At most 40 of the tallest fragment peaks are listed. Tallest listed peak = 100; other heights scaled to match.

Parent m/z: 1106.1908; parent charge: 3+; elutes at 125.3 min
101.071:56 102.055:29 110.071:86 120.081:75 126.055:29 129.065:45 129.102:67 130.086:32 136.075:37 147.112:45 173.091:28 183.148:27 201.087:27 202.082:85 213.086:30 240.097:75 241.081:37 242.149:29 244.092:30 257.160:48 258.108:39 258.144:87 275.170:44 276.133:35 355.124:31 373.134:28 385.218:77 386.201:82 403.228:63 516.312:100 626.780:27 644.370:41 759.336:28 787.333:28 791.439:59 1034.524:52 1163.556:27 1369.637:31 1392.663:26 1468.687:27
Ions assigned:
y1 147.112
y2 275.170
y3 403.228
y4 516.312
y5 644.370
y6 791.439
y8 1034.524
y9 1163.556
b2 202.082
b7 787.333
b13 1369.637
y1-H2O 129.102
y1-NH3 130.086
y2-H2O 257.160
y2-NH3 258.144
y3-H2O 385.218
y3-NH3 386.201
b12-H2O++ 626.780
a7 759.336
internal AT 173.091
internal AE 201.087
internal PD 213.086
internal EQ-H2O 240.097
internal QL 242.149
internal EN 244.092
internal EQ 258.108
internal FQ 276.133
internal QED-H2O 355.124
internal QED 373.134
imm. Q 101.071
imm. E 102.055
imm. H 110.071
imm. F 120.081
imm. Y 136.075
Match: SNVDYAHPDVATVVAEQEDLENEFQLQQK
Certainty: 90%
Other possibilities: none
Formula: C143H218N38O53
Cleavages seen: 11 of 28
Protein: BMA-ATTF-2, isoform c (Bma-attf-2, A0A1P6BX45)
Protein positions: 309-337
Protein's organism: Brugia malayi
Measured neutral mass: 3315.551 Da
Stretches of unproven order: S1-N2, V3-H7, P8-V13, V14-L20, N22-E23

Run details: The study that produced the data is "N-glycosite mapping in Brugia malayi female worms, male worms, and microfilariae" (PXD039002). The biological source of the sample is Brugia malayi. The sample: material: microfilariae; time: microfilariae; treatment: PNGase F deglycosylation in 18O water; extract: total tryptic peptides (no enrichment). enzyme=trypsin. Note that the data were acquired on Q Exactive with HCD fragmentation.